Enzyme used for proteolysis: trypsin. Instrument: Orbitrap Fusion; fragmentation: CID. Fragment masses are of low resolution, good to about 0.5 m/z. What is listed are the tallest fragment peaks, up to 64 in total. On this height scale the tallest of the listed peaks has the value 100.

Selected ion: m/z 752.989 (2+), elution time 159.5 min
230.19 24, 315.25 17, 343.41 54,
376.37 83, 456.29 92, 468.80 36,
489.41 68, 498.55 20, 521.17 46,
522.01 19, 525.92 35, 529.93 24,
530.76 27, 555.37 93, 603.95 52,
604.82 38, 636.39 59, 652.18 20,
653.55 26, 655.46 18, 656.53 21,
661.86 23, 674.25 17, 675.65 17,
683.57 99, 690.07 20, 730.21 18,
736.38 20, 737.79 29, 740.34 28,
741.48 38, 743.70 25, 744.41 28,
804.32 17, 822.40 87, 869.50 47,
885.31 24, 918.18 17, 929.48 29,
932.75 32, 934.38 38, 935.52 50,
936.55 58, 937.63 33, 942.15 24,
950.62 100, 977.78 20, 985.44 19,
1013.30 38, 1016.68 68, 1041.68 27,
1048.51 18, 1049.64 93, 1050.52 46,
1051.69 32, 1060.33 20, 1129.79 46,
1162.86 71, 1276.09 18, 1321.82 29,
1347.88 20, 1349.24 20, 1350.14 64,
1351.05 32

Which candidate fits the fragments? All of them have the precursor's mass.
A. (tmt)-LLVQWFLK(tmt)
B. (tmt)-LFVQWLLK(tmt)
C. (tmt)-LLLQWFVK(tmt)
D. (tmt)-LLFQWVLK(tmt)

Candidate A: (tmt)-LLVQWFLK(tmt).

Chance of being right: 99%
Explained peaks:
315.25  a(1)
343.41  b(1)
376.37  y(1)
456.29  b(2)
489.41  y(2)
555.37  b(3)
636.39  y(3)
683.57  b(4)
822.40  y(4)
869.50  b(5)
950.62  y(5)
1016.68  b(6)
1049.64  y(6)
1050.52  y(6) isotope
1129.79  b(7)
1162.86  y(7)